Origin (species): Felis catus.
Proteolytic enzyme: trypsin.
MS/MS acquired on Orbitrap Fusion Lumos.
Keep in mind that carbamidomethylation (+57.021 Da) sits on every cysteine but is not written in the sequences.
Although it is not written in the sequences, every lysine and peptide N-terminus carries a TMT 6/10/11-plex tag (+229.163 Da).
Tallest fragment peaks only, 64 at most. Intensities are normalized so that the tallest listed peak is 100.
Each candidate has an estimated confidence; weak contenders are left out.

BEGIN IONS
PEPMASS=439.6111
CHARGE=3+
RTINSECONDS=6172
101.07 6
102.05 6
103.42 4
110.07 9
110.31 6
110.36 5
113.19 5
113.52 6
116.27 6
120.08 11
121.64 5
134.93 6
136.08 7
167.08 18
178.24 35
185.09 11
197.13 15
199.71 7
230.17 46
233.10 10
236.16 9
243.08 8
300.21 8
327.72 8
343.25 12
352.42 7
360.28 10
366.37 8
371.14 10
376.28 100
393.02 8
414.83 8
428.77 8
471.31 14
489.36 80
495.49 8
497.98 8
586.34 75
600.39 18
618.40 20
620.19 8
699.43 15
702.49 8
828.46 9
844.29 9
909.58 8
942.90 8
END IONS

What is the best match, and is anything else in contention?
* LQDLELK (prob. 0.98)

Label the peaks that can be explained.
y1 at 376.28 | y2 at 489.36 | b3 at 586.34 | tag ion at 230.17 | y3 at 618.40 | y3-H2O at 600.39 | b4 at 699.43 | b2 at 471.31 | b1 at 343.25 | b5 at 828.46 | immonium Q at 101.07 | immonium E at 102.05

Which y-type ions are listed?
y1, y2 and y3.

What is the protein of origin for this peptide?
MACPF domain-containing protein (BRINP2, A0ABI7WJQ7), residues 510 to 516; number of other genes with the same peptide: 1.

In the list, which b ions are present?
b1, b2, b3, b4 and b5.